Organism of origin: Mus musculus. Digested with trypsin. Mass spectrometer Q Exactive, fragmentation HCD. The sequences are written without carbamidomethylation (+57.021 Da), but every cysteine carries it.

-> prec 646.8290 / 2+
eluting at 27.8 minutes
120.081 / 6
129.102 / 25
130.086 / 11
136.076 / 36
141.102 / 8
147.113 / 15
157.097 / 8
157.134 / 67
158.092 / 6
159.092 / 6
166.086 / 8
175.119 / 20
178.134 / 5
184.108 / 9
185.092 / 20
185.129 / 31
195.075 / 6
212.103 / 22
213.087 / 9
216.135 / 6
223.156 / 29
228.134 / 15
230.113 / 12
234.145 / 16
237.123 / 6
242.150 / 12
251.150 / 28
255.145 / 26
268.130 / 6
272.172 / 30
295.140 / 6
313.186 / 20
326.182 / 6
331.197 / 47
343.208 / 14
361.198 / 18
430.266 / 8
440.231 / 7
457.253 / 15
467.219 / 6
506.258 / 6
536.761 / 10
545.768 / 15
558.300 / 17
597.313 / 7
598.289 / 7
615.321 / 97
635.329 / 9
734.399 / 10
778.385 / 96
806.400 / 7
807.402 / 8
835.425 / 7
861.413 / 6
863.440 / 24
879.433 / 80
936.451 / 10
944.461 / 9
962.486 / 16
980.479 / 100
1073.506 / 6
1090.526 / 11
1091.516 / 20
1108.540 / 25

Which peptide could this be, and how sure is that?
ALQTTYGTNAPR (90%)

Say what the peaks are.
Imm-Y = 136.08; a(2) = 157.13; y(1)-NH3 = 158.09; y(1) = 175.12; b(2) = 185.13; internal-QT-H2O = 212.10; internal-QT = 230.11; internal-LQ = 242.15; y(2)-NH3 = 255.15; y(2) = 272.17; b(3) = 313.19; y(3)-NH3 = 326.18; y(3) = 343.21; y(4) = 457.25; y(10)-H2O(2+) = 545.77; y(5) = 558.30; y(6)-H2O = 597.31; y(6)-NH3 = 598.29; y(6) = 615.32; y(7) = 778.39; y(8) = 879.43; y(9) = 980.48; y(10)-H2O = 1090.53; y(10)-NH3 = 1091.52; y(10) = 1108.54
Probably co-isolated: HLQAQGVEVPSK (2+, m/z 646.85): y(1) = 147.11; y(2) = 234.15; b(2) = 251.15; y(3) = 331.20; y(4) = 430.27; b(6) = 635.33; b(7) = 734.40; b(8) = 863.44